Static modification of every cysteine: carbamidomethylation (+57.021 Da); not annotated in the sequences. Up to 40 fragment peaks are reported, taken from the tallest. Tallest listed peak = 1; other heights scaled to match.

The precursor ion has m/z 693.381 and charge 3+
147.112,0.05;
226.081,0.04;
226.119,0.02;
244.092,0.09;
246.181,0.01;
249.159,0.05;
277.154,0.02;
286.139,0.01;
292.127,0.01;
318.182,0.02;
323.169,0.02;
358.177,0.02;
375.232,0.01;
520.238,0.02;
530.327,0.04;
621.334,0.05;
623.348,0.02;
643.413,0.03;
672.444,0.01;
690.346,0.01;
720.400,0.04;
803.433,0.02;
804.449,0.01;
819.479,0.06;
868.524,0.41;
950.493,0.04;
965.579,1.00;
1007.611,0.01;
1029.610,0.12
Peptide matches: {"LYQDIGLFYPPQIGQVVK": "99%"}
Mods: none | Theoretical neutral mass: 2077.1248 Da | Protein's organism: Caenorhabditis elegans | Residues the ladder does not order: L1-Y2, Q3-D4, I5-G6, P11-Q12, G14-V16
Assigned peaks:
y1 147.112
y2 246.181
y5 530.327
y6 643.413
y8 868.524
y9 965.579
b2 277.154
b4 520.238
b6 690.346
b7 803.433
b8 950.493
a2 249.159
internal PQ 226.119
internal QD 244.092
internal DIG 286.139
internal YQ 292.127
internal GLF 318.182
internal PPQ 323.169
internal YPP 358.177
internal PPQIGQ 621.334
internal PQIGQV 623.348

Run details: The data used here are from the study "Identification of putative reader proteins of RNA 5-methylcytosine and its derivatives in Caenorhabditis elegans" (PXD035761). The sample material stems from Caenorhabditis elegans. Experimental condition: material: whole worm lysate, RNA bait pulldown; time: gravid adult; medium: NGM plates with E. coli HB101. Protease: trypsin. Instrument = Q Exactive. Fragment peaks have been charge-reduced to 1+ wherever their charge could be determined.